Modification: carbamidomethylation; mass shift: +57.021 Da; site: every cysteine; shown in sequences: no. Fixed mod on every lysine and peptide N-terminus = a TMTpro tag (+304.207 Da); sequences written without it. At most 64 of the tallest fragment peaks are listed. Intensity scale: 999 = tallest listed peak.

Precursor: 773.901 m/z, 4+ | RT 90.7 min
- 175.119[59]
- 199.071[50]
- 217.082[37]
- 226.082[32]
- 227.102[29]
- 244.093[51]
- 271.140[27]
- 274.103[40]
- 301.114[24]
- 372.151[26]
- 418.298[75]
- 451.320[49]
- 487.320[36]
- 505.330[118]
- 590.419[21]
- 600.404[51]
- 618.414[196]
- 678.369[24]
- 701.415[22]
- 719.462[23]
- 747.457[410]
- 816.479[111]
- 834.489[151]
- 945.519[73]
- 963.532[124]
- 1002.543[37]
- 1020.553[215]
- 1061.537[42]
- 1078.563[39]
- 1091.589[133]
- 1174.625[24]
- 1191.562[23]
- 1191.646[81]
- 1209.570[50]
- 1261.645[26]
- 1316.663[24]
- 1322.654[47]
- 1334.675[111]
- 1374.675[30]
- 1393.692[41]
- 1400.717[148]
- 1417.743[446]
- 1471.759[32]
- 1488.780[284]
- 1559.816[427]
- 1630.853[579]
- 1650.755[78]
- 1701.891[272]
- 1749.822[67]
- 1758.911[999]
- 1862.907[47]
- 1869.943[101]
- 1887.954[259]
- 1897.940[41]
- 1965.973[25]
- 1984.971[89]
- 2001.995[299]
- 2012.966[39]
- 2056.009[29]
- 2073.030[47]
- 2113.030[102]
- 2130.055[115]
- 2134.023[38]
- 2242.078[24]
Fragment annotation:
y1 +R: 175.119
y5: 678.369
y9: 1078.563
y10 +L: 1191.646
y12 +PE: 1417.743
y13 +A: 1488.780
y14 +A: 1559.816
y15 +A: 1630.853
y16 +A: 1701.891
y17 +G: 1758.911
y18 +E: 1887.954
y19 +N: 2001.995
y20 +A: 2073.030
y21 +G: 2130.055
b1 +L: 418.298
b2 +S: 505.330
b3 +L: 618.414
b4 +E: 747.457
b5 +S: 834.489
b6 +E: 963.532
b7 +G: 1020.553
b8 +A: 1091.589
b10 +NE: 1334.675
y9-NH3: 1061.537
y10-NH3: 1174.625
y12-NH3: 1400.717
y13-NH3: 1471.759
y18-H2O: 1869.943
y19-NH3: 1984.971
y20-NH3: 2056.009
y21-NH3: 2113.030
y22-NH3: 2242.078
b2-H2O: 487.320
b3-H2O: 600.404
b5-H2O: 816.479
b6-H2O: 945.519
b7-H2O: 1002.543
b10-H2O: 1316.663
b11-NH3: 1374.675
a3: 590.419
a4: 719.462
int ES-H2O: 199.071
int ES: 217.082
int NE-H2O: 226.082
int PE: 227.102
int NE: 244.093
int GAAA: 271.140
int SEG: 274.103
int NEG: 301.114
int EGAN: 372.151
Assignment: LSLESEGANEGAAAAPELSALEEAFRR - 0.99
Formula: C126[13C]7H215N35[15N]2O47; Intensity explained: 92%; Backbone bonds with an ion: 19 of 26; Protein's organism: Rattus norvegicus; Order taken from the database: P16-E17, S19-E22, E23-R26

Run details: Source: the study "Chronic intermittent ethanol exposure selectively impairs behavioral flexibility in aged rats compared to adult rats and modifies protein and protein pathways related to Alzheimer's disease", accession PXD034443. Derived from Rattus norvegicus. Sample details: material: hippocampus; time: young adult (8 weeks old at start); tmt mix: ethanol gavage and water gavage rats; fraction: 19. Enzymatic digestion was performed using trypsin. The measurements were made on Q Exactive HF.